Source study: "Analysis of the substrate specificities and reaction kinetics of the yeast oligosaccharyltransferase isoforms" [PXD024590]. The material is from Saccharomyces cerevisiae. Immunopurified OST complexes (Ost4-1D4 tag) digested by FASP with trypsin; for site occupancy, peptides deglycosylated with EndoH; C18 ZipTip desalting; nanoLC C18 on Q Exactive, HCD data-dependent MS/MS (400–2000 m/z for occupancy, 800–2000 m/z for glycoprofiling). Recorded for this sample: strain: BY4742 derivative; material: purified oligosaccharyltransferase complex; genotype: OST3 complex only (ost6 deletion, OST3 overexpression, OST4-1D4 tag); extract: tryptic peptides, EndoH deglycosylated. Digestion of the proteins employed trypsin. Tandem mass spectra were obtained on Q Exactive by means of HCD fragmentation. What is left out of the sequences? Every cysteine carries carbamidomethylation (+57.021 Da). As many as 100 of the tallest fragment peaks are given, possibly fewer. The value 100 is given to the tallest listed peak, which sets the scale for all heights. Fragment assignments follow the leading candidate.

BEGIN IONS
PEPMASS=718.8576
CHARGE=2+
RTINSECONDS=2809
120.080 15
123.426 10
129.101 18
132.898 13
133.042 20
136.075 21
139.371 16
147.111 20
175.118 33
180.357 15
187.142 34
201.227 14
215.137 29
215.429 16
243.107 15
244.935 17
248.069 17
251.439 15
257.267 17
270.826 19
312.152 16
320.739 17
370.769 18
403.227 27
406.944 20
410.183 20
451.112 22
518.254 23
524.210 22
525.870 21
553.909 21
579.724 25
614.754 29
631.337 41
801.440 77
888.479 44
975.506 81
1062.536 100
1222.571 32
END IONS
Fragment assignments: 133.042 -> C(cam) immonium, 175.118 -> y1, 187.142 -> a2, 215.137 -> b2, 248.069 -> int(CS), 403.227 -> y3, 518.254 -> y4, 631.337 -> y5, 801.440 -> y7, 888.479 -> y8, 975.506 -> y9, 1062.536 -> y10, 1222.571 -> y11
Match: ITCSSSGIIDVER - 99%
PTMs: only the fixed ones | Elemental formula: C58H101N17O23S | Matched intensity: 54% | Backbone bonds with an ion: 9 of 12 | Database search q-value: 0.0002 | Residues whose order the peaks leave open: I1-T2, G7-I8, V11-E12